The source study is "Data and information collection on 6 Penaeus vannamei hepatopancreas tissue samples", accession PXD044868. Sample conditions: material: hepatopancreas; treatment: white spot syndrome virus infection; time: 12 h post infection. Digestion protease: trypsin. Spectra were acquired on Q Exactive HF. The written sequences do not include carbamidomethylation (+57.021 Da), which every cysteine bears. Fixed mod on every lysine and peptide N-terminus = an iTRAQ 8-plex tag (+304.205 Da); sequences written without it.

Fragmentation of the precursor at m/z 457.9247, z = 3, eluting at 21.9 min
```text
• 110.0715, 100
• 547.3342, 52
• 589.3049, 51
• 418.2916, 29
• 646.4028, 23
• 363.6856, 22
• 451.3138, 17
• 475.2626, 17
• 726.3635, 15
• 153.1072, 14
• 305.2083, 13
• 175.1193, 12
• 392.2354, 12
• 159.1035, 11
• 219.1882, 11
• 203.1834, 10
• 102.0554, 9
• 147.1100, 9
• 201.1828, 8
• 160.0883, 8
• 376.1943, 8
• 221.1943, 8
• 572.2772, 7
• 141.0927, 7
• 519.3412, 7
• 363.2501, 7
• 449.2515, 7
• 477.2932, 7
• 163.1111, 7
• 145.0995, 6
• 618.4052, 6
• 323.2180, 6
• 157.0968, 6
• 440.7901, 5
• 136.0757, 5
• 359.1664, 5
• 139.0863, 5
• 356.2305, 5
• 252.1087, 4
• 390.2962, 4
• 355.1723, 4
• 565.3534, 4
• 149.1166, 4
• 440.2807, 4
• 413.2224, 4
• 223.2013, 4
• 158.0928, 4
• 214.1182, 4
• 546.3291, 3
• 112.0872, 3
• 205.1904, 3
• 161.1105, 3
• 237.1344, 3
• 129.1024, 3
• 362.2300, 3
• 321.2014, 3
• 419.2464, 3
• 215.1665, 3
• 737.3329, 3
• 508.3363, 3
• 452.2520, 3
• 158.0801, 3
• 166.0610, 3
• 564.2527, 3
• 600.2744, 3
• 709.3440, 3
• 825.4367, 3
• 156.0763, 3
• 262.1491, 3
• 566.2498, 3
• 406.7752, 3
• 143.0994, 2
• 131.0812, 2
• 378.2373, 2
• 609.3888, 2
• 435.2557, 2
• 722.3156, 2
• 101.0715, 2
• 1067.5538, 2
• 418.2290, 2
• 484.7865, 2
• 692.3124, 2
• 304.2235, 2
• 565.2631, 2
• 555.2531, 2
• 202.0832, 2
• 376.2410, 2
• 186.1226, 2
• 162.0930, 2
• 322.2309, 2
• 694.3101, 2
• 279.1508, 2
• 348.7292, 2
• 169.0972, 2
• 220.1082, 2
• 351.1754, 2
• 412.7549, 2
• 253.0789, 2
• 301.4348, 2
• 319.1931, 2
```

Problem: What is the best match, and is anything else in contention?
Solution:
1. LEVHNVNSR	0.99

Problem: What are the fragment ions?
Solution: {"102.0554": "imm(E)", "110.0715": "imm(H)", "112.0872": "imm(R-NH3)", "158.0928": "y1-NH3", "175.1193": "y1", "186.1226": "internal NV-CO", "202.0832": "internal NS", "214.1182": "internal NV", "237.1344": "internal VH", "252.1087": "internal HN", "262.1491": "y2", "351.1754": "internal VHN", "355.1723": "y6-NH3(2+)", "359.1664": "y3-NH3", "363.6856": "y6(2+)", "376.1943": "y3", "390.2962": "a1", "392.2354": "b4(2+)", "413.2224": "y7(2+)", "418.2916": "b1", "449.2515": "b5(2+)", "452.2520": "prec-NH3(3+)", "475.2626": "y4", "519.3412": "a2", "547.3342": "b2", "572.2772": "y5-NH3", "589.3049": "y5", "618.4052": "a3", "646.4028": "b3", "709.3440": "y6-NH3", "726.3635": "y6", "825.4367": "y7"}

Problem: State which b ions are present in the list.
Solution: b1, b2, b3, b4 and b5.